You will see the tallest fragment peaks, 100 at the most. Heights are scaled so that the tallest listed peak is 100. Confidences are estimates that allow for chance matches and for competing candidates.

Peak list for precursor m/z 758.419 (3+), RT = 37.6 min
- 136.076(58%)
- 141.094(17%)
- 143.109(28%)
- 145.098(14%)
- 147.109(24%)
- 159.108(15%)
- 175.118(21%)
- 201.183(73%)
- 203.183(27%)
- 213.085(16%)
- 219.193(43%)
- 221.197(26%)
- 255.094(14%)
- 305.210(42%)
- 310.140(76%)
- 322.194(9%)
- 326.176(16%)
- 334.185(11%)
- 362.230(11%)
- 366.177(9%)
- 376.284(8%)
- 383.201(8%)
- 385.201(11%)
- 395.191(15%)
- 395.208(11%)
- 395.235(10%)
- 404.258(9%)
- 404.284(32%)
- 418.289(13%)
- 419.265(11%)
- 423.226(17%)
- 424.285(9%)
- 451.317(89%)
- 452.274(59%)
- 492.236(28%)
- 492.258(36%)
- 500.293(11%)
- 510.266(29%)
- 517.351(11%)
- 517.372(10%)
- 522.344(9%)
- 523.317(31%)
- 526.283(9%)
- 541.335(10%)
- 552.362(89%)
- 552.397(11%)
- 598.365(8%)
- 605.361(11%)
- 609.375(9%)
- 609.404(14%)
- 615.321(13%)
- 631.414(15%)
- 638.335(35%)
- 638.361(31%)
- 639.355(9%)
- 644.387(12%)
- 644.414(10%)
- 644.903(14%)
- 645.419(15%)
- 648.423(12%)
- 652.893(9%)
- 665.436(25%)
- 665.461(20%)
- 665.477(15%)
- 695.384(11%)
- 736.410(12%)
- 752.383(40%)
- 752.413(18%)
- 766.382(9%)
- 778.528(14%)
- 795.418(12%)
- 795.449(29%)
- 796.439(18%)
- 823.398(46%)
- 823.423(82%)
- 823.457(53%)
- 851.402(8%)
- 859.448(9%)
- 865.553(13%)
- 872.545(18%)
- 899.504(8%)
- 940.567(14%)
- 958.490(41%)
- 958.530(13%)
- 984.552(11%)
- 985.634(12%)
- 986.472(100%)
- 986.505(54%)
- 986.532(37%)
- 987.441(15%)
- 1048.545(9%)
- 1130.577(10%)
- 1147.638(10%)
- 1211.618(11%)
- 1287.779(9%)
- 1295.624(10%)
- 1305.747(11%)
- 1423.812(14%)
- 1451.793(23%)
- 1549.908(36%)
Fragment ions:
451.317 y1
552.362 y2
665.461 y3
778.528 y4
865.553 y5
1287.779 y9
644.387 y9²⁺
452.274 b1
523.317 b2
638.335 b3
752.383 b5
823.423 b6
986.472 b7
1295.624 b10
648.423 y3-NH3
424.285 a1
958.490 a7
752.413 p-H2O³⁺
310.140 internal-PPD
526.283 internal-PDLSL
136.076 Y immonium
305.210 tag ion
Call: (+304.21)-FAN(+0.98)GGAYPPDLSLITK(+304.21)
How sure: almost certain
Other candidates: none close
Molecular formula: C91[13C]14H165N23[15N]2O30
Calculated monoisotopic mass: 2272.2565 Da
Intensity explained: 38%
Bonds covered: 12 of 15
Precursor neutral mass: 2272.235 Da
Stretches of unproven order: P8-D10

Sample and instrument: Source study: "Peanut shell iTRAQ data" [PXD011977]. Source species: Arachis hypogaea. The protease used was trypsin. The measurements were made on TripleTOF 5600.